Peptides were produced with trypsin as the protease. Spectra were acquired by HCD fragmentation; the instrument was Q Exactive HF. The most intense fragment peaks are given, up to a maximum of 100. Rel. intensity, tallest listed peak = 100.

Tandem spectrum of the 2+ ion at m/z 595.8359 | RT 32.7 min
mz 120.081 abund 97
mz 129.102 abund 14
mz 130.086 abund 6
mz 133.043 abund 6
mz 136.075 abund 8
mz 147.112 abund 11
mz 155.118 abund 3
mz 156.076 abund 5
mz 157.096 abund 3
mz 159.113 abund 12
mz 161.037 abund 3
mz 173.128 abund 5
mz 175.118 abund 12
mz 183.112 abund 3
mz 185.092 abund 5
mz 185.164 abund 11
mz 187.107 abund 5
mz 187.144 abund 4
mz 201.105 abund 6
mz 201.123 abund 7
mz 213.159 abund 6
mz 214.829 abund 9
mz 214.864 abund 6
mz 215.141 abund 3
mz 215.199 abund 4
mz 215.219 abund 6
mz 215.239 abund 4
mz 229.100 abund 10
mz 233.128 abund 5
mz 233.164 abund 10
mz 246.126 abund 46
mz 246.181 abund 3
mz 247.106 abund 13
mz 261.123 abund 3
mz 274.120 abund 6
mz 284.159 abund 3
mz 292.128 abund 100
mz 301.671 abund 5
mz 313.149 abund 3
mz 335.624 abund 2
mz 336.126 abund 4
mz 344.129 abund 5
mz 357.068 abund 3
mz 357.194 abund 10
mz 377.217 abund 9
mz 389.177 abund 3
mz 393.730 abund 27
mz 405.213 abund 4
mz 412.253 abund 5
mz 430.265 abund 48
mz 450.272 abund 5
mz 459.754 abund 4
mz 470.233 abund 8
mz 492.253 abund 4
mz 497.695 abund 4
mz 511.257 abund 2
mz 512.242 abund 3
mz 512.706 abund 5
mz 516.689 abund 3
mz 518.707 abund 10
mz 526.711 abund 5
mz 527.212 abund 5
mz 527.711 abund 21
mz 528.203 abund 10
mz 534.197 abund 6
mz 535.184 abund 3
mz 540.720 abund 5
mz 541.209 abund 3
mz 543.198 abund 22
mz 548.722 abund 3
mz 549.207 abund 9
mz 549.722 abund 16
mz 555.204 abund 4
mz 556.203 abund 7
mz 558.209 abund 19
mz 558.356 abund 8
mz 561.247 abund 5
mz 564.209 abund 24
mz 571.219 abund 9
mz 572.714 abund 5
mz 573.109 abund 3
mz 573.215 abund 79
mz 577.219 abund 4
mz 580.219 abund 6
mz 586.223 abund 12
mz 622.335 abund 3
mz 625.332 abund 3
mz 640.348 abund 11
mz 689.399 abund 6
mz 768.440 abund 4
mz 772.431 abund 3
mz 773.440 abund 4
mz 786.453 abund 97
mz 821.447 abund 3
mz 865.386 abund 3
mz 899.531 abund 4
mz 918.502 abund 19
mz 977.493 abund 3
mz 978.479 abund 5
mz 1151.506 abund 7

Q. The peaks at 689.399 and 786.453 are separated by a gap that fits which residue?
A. A difference of 97.054 is observed; it matches proline (P), residue mass 97.053.

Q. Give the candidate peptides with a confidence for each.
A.
1. SGFIPMKPSVK - 99%

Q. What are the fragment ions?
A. 147.112 = y1 | 246.181 = y2 | 430.265 = y4 | 558.356 = y5 | 689.399 = y6 | 786.453 = y7 | 393.730 = y7++ | 899.531 = y8 | 450.272 = y8++ | 292.128 = b3 | 405.213 = b4 | 129.102 = y1-H2O | 130.086 = y1-NH3 | 412.253 = y4-H2O | 768.440 = y7-H2O | 274.120 = b3-H2O | 377.217 = a4 | 284.159 = PSV internal | 357.194 = PMK internal | 640.348 = PMKPSV internal | 120.081 = imm F

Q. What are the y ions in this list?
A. y1, y2, y4, y5, y6, y7 and y8.

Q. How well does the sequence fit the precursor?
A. The mass error is +3.6 ppm, as the calculated m/z is 595.8337.